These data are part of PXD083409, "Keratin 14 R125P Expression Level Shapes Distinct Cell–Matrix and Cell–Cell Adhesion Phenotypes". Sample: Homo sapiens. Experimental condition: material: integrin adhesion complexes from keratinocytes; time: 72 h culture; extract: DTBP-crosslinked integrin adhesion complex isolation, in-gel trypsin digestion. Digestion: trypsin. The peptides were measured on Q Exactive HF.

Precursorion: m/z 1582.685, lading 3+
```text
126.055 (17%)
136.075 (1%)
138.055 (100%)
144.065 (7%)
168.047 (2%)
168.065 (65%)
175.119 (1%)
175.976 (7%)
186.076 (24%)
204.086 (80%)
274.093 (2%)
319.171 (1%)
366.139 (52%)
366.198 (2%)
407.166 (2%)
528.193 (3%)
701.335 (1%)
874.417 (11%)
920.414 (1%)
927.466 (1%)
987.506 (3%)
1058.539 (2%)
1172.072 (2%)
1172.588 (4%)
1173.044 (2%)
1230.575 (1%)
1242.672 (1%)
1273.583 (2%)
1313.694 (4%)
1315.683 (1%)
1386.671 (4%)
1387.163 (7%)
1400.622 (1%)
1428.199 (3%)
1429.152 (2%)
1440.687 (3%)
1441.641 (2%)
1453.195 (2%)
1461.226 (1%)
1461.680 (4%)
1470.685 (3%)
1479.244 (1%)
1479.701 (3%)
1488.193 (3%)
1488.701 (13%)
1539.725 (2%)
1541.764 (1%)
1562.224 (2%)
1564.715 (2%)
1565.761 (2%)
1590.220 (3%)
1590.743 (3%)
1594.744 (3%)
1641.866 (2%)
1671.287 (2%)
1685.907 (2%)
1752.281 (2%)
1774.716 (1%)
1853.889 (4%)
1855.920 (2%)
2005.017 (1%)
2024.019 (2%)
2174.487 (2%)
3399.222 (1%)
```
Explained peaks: imm Y at 136.075; HexNAc fragment at 138.055; HexNAc fragment at 144.065; HexNAc-2H2O at 168.065; y1 at 175.119; HexNAc-H2O at 186.076; HexNAc at 204.086; y3 at 319.171; HexHexNAc at 366.139; Hex2HexNAc at 528.193; y8 at 874.417; y18 2+ at 927.466; y9 at 987.506; y10 at 1058.539; y23 2+ at 1172.072; y12 at 1242.672; y13 at 1313.694; Y0 2+ at 1386.671; Y0 2+ isotope at 1387.163; b14-H2O at 1441.641; Y1 2+ at 1488.193; y16 at 1641.866; y18 at 1853.889; y20 at 2024.019
Suggested sequence: NISDGFDGIPDNVDAALALPAHSYSGR carrying about 1972 Da of N-glycan of unsettled composition, taking the precursor as the M+2 isotope peak
ID confidence: strong
Precursor neutral mass: 4745.033 Da